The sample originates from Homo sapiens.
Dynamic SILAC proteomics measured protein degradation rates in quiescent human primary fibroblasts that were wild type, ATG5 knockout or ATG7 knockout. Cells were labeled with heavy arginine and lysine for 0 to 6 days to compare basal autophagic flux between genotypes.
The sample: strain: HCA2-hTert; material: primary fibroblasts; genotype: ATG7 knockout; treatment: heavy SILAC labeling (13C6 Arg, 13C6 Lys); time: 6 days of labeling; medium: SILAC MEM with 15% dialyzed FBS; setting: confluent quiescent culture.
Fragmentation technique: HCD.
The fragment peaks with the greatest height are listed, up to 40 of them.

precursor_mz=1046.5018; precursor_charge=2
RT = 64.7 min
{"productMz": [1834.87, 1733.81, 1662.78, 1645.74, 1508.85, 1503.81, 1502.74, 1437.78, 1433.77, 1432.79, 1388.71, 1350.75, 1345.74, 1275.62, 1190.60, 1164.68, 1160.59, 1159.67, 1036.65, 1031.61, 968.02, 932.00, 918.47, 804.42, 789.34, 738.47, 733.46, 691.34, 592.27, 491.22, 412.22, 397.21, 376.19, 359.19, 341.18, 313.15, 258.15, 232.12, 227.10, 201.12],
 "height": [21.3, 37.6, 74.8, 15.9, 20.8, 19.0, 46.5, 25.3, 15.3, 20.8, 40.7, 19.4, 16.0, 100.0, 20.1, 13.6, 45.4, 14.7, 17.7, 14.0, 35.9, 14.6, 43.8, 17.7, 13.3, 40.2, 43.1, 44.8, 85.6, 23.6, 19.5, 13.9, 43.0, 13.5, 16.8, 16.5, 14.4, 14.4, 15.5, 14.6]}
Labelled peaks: 201.12 (internal VT), 258.15 (b3), 341.18 (b4-H2O), 359.19 (b4), 376.19 (y3), 412.22 (b5-H2O), 491.22 (y4), 592.27 (y5), 691.34 (y6), 804.42 (y7), 918.47 (y8), 1160.59 (y10), 1275.62 (y11), 1388.71 (y12), 1502.74 (y13), 1645.74 (y14-NH3), 1662.78 (y14), 1733.81 (y15), 1834.87 (y16)
Peptide: SAVTAC(cam)NLDLENLVTDSNR 0.99
PTMs: carbamidomethylation on C6; Calculated mass: 2090.9902 Da; Precursor error: -0.6 ppm; Bonds covered: 13 of 18; Taxon: Homo sapiens; Residues whose order the peaks leave open: S1-V3, L10-E11, S17-R19